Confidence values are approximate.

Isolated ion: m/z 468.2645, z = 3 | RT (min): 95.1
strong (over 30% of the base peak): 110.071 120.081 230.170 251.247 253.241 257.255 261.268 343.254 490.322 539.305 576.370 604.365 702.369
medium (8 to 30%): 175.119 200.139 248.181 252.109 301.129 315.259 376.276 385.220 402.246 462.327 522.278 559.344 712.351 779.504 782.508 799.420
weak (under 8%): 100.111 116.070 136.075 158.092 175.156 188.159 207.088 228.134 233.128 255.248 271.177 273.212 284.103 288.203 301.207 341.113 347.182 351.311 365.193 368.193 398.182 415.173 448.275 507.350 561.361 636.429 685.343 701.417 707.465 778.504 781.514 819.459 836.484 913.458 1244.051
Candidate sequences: {"[TMT6plex]-LFNPYHNIR": "very strong, 99%"}
Calculated mass: 1401.7720 Da; Share of listed intensity explained: 70%; Protein: MIR domain-containing protein (MGAL_10B055906, A0A8B6BQR5); Position in protein: 38-46; Organism: Mytilus galloprovincialis; Order not fixed by the main ion series: none
Ion assignments:
110.07: H immonium
120.08: F immonium
136.08: Y immonium
158.09: y1-17
175.12: y1
200.14: internal-NI-28
228.13: internal-NI
230.17: tag ion
252.11: internal-HN
271.18: y2-17
288.20: y2
301.13: internal-YH
315.26: a1
343.25: b1
365.19: internal-HNI
385.22: y3-17
398.18: internal-PYH
402.25: y3
415.17: internal-YHN
462.33: a2
490.32: b2
522.28: y4-17
539.31: y4
576.37: a3
604.37: b3
685.34: y5-17
701.42: b4
702.37: y5
799.42: y6
913.46: y7

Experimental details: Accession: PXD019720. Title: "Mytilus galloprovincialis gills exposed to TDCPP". The biological material was derived from Mytilus galloprovincialis. Conditions of this sample: run type: fraction series; material: gills; mixed conditions: control, solvent control (acetone) and TDCPP 10 µg/L at 7 and 28 days; extract: high pH reversed-phase peptide fraction; fraction: fraction 8. Peptides were generated by digestion with trypsin. Mass spectrometer used: LTQ Orbitrap Elite.